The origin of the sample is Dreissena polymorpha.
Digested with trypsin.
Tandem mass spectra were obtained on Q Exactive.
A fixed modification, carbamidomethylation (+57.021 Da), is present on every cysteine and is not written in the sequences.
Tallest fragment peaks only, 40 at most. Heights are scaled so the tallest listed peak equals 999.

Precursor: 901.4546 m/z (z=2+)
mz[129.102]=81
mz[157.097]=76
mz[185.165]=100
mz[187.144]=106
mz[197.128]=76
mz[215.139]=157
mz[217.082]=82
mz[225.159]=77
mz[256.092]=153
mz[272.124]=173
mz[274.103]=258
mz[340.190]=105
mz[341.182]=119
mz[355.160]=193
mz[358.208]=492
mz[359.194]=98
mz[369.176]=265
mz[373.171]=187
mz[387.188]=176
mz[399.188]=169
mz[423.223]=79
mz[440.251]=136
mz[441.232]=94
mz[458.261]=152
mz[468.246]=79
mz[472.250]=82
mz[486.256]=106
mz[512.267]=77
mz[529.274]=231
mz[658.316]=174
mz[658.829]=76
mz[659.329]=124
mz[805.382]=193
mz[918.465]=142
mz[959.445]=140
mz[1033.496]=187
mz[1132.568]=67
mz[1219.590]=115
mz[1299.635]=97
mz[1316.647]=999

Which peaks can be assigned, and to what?
y4 at 358.208; y5 at 472.250; y6 at 529.274; y7 at 658.316; y8 at 805.382; y9 at 918.465; y10 at 1033.496; y11 at 1132.568; y12 at 1219.590; y13 at 1316.647; y13++ at 658.829; b2 at 157.097; b3 at 272.124; b4 at 373.171; b5 at 486.256; y4-NH3 at 341.182; y13-NH3 at 1299.635; b4-H2O at 355.160; b5-H2O at 468.246; a2 at 129.102; a5 at 458.261; int(TL-CO) at 187.144; int(TL-H2O) at 197.128; int(TL) at 215.139; int(DT) at 217.082; int(GDT-H2O) at 256.092; int(GDT) at 274.103; int(GDTL) at 387.188; int(PSVD) at 399.188

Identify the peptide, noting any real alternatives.
1. VGDTLPSVDLFEGNPGGK [99%]